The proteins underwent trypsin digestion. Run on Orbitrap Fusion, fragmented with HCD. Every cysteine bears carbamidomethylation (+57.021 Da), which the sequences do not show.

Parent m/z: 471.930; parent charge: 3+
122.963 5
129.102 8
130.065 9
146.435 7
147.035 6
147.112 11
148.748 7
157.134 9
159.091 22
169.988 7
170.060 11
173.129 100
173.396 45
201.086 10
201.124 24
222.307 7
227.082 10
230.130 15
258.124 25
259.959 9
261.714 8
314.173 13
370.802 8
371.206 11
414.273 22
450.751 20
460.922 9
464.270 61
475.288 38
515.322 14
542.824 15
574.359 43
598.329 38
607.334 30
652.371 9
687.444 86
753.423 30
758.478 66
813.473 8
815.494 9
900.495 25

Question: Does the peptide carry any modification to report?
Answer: The answer is no.

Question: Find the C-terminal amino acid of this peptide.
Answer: Lysine, written K.

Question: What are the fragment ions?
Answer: y1-H2O+ at 129.102; y1+ at 147.112; a2+ at 173.129; b2+ at 201.124; internal LEA at 314.173; y4+ at 414.273; y8++ at 450.751; y5+ at 515.322; y11-H2O++ at 598.329; y11++ at 607.334; y6+ at 652.371; y7+ at 753.423; y8+ at 900.495

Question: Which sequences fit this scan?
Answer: SLEALFTHTPGIK (prob. 99%)

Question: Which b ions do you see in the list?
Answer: b2.

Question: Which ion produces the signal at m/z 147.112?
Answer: The peak at m/z 147.112 comes from y1+, that is, the last residue (K), charge 1+.

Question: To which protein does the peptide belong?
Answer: Pyruvate dehydrogenase E1 component subunit beta (pdhB, A0A0D8FUC0), residues 132 to 144.

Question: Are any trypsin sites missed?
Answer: Missed cleavages: none.